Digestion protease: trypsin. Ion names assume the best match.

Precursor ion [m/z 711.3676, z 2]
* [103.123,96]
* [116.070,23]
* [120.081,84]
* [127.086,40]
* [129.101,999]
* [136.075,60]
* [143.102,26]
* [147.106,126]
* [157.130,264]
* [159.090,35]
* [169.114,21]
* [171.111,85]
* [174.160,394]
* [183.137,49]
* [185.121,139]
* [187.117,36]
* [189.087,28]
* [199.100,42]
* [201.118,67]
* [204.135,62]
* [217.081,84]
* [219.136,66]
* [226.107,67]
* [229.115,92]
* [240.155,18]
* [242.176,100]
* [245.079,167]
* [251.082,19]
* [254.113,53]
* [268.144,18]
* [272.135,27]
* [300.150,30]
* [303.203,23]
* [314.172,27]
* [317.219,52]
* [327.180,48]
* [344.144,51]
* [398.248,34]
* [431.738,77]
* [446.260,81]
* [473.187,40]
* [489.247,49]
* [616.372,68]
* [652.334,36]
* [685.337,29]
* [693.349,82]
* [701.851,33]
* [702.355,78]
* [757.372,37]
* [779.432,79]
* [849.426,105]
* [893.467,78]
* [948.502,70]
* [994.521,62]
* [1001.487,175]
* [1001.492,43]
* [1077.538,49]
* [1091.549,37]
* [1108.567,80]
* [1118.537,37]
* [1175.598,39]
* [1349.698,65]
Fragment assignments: y2+ +GK = 204.14, y3+ +L = 317.22, y4+ +E = 446.26, y6+ +AV = 616.37, y7+ +Y = 779.43, y8+ +N = 893.47, y9+ +T = 994.52, y10+ +N = 1108.57, b3+ +ALE = 314.17, y1-H2O+ = 129.10, y9-NH3++ = 489.25, y10-NH3+ = 1091.55, parent-H2O++ = 702.36, Y immonium = 136.08
Best candidate: ALENTNYAVELGK (confident, 99%)
Elemental formula: C62H100N16O22 | Calculated monoisotopic mass: 1420.7198 Da | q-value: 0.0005 | Order taken from the database: A1-E3, A8-V9, G12-K13